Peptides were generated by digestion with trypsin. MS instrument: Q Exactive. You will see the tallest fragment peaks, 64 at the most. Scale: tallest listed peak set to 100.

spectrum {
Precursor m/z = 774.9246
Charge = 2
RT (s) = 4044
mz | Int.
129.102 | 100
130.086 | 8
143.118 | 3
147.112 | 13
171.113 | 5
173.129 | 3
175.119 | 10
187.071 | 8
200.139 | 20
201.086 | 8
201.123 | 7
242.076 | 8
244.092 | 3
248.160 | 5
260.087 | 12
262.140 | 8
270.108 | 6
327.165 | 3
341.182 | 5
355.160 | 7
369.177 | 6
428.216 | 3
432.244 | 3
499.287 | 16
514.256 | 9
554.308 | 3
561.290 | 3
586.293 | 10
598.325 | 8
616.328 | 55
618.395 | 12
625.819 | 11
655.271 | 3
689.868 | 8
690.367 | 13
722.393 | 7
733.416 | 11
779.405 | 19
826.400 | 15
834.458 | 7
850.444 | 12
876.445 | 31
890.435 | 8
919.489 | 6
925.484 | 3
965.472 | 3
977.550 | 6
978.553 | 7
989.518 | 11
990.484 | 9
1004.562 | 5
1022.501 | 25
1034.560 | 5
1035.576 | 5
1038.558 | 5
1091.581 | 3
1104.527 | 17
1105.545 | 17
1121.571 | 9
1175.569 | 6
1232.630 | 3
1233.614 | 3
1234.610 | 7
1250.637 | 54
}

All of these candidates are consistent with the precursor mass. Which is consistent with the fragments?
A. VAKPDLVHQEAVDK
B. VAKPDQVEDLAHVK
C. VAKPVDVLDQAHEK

Which one? A, VAKPDLVHQEAVDK. The number of matched b and y ions is 11 for A, 6 for B and 5 for C.

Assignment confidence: confident, 99%
Fragment annotation: 147.112 (y1 +K); 262.140 (y2 +D); 432.244 (y4 +AV); 561.290 (y5 +E); 826.400 (y7 +HQ); 925.484 (y8 +V); 1038.558 (y9 +L); 1250.637 (y11 +PD); 625.819 (y11(2+)); 689.868 (y12(2+) +K); 171.113 (b2 +VA); 129.102 (y1-H2O); 130.086 (y1-NH3); 1232.630 (y11-H2O); 1233.614 (y11-NH3); 143.118 (a2); 341.182 (internal-KPD); 428.216 (internal-QEAV); 690.367 (y12(2+) iso1)
Probable second peptide in the scan: DGSLANNPYPGDVTK/2 at m/z 774.37, with 248.160 (y2); 260.087 (b3); 616.328 (y6); 876.445 (y8); 990.484 (y9); 1104.527 (y10); 1175.569 (y11)